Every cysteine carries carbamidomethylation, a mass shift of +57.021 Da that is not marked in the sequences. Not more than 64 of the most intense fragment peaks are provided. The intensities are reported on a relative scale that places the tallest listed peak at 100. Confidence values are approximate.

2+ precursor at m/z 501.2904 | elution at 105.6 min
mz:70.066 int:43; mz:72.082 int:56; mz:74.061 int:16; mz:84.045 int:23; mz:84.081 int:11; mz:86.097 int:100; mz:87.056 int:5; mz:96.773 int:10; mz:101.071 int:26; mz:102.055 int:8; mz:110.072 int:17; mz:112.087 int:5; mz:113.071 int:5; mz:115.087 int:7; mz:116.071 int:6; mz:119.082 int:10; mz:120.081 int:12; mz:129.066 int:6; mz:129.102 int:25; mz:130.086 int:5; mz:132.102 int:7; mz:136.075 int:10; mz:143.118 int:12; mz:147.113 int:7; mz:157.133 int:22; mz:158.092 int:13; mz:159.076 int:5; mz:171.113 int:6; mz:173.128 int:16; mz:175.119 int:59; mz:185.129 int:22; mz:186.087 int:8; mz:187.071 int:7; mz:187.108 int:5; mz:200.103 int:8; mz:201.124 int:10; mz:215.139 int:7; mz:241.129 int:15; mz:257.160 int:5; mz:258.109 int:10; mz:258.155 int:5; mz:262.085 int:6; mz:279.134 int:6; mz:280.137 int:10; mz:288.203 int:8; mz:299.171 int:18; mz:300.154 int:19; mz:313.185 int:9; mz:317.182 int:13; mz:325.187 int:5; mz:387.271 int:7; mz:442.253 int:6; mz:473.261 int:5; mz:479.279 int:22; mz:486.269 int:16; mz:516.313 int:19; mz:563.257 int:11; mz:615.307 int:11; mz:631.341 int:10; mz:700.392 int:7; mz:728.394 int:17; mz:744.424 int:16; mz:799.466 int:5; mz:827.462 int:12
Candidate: TRDLEVLR, fairly high; else TRLDEVLR, very low
Two adjacent residues could be the other way round.
Modified residues: none
Elemental formula: C42H76N14O14
Theoretical neutral mass: 1000.5665 Da
Intensity explained: 44%
Bonds covered: 5 of 7
Neutral mass: 1000.566 Da
What each peak is under the best match:
72.082 → immonium V
74.061 → a1+
84.045 → immonium E-H2O
86.097 → immonium L/I
102.055 → immonium E
112.087 → immonium R-NH3
158.092 → y1-NH3+
175.119 → y1+
241.129 → b2-NH3+
258.155 → b2+
288.203 → y2+
387.271 → y3+
442.253 → y7-NH3++
486.269 → b4+
516.313 → y4+
615.307 → b5+
744.424 → y6+
799.466 → a7+
827.462 → b7+

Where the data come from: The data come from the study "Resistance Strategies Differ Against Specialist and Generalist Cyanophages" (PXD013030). Protease: trypsin. The spectra come from Q Exactive, and fragmentation was by HCD.